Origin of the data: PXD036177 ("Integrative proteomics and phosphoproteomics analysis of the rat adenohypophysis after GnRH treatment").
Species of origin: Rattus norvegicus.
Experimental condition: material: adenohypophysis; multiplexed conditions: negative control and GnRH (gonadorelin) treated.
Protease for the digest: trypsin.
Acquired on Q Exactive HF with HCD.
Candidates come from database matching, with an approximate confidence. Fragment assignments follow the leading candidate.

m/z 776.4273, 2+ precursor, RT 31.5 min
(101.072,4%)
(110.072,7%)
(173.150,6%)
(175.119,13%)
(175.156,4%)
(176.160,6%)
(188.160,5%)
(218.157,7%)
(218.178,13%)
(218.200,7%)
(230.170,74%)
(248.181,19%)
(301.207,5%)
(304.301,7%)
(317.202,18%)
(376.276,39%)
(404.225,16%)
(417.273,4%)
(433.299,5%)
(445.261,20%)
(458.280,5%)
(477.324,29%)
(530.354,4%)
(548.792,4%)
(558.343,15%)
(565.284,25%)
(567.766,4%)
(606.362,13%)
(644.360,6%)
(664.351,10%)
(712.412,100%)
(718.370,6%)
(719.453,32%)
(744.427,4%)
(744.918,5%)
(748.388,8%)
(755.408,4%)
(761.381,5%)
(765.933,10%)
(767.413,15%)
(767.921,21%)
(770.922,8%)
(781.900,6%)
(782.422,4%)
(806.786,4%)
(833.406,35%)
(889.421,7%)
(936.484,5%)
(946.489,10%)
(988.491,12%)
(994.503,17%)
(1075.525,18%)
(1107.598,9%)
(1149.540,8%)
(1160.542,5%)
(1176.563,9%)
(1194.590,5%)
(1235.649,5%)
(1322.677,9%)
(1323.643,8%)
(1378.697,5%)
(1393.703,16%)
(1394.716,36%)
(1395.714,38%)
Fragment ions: y1 +K(tmt) = 376.276 | y2 +T = 477.324 | y3 +E = 606.362 | y4 +L = 719.453 | y6 +C(cam)D = 994.503 | y7 +L = 1107.598 | y8 +Q = 1235.649 | b1 +(tmt)-S = 317.202 | b2 +Q = 445.261 | b3 +L = 558.343 | b4 +C(cam) = 718.370 | b5 +D = 833.406 | b6 +L = 946.489 | b7 +E = 1075.525 | b8 +T = 1176.563 | a2 = 417.273 | a3 = 530.354 | precursor-H2O++ = 767.413 | precursor-NH3++ = 767.921 | Imm-Q = 101.072 | intact tag = 230.170
ID: (tmt)-SQLC(cam)DLETK(tmt)
P(correct): 99%
Modifications: a TMT 6/10/11-plex tag on the N-terminus, carbamidomethylation on C4 and a TMT 6/10/11-plex tag on K9
Calculated monoisotopic mass: 1550.8380 Da
Mass error: +1.3 ppm
Explained intensity: 45%
Bond coverage: 8 of 8
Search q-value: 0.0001
From protein: DNA (cytosine-5)-methyltransferase 1 (Dnmt1, Q9Z330)
Protein positions: 59-67
Neutral mass: 1550.840 Da
Probable second peptide in the scan: (tmt)-YGDVPC(cam)LDQTR [z=2] - y1 = 175.119 | y3 = 404.225 | b3 = 565.284 | b4 = 664.351 | y7 = 889.421 | y8 = 988.491 | b8 = 1149.540 | y10 = 1160.542